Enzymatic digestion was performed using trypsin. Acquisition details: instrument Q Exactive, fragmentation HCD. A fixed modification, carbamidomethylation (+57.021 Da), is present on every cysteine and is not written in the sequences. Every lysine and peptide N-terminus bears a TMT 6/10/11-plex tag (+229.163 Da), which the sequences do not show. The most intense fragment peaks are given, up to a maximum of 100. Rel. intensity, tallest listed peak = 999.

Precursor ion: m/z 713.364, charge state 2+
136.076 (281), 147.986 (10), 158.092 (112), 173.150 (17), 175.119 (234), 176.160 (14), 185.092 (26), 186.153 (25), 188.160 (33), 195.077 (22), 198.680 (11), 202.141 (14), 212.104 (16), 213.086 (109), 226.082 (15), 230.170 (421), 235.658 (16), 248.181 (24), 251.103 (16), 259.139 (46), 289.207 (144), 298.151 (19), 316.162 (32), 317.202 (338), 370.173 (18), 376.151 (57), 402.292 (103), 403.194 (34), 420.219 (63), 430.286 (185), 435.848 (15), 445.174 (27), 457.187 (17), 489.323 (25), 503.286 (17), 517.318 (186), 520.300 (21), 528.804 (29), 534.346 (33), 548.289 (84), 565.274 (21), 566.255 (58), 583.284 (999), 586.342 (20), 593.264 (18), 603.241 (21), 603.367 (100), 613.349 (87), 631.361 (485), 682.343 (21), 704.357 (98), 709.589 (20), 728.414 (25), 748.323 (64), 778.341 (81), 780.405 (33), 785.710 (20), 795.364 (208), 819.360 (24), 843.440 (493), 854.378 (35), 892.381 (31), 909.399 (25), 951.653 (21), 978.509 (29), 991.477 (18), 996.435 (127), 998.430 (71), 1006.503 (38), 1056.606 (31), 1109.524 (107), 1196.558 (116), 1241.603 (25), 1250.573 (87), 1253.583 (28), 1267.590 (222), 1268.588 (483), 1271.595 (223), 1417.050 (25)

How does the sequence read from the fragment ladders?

The precursor at m/z 713.364 with charge 2+ has a neutral mass of 1424.713 Da.

y series, reading in from the C-terminus, initial value water plus a proton (19.018):
y1 175.119: +156.101 = R
y? 420.219: +245.100 = a gap (could be M + N, in either order)
y? 583.284: +163.065 = Y
y? 795.364: +212.080 = a gap (could be D + P, in either order)
y? 909.399: +114.035 = N
y? 996.435: +87.036 = S
y? 1109.524: +113.089 = L/I
From: last y ion; to: whole peptide (MH+); difference: 316.20 = S with the terminal +229.16

b series (read from the N-terminus; start 1.007, a proton):
b1 317.202: +316.195 = S with the terminal +229.16
b2 430.286: +113.084 = L/I
b3 517.318: +87.032 = S
b4 631.361: +114.043 = N
b5 728.414: +97.053 = P
b6 843.440: +115.026 = D
b7 1006.503: +163.063 = Y

Result: SLSNPDY[245.100 Da]R, incomplete where a mass is shown. I and L are not distinguished.

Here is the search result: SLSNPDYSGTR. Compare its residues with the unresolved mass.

The gap of 245.100 is SGT, calculated 245.101.
Peptide mass: 1424.710 Da (calculated).

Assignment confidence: 0.99
Annotated peaks: 175.119 y1; 420.219 y4; 583.284 y5; 795.364 y7; 909.399 y8; 996.435 y9; 1109.524 y10; 317.202 b1; 430.286 b2; 517.318 b3; 631.361 b4; 728.414 b5; 843.440 b6; 1006.503 b7; 158.092 y1-17; 259.139 y2-17; 316.162 y3-17; 403.194 y4-17; 565.274 y5-18; 566.255 y5-17; 778.341 y7-17; 892.381 y8-17; 613.349 b4-18; 289.207 a1; 402.292 a2; 489.323 a3; 603.367 a4; 978.509 a7; 704.357 precursor-18^2; 185.092 internal PD-28; 212.104 internal NP; 213.086 internal PD; 251.103 internal YS; 376.151 internal PDY; 136.076 imm Y; 230.170 whole tag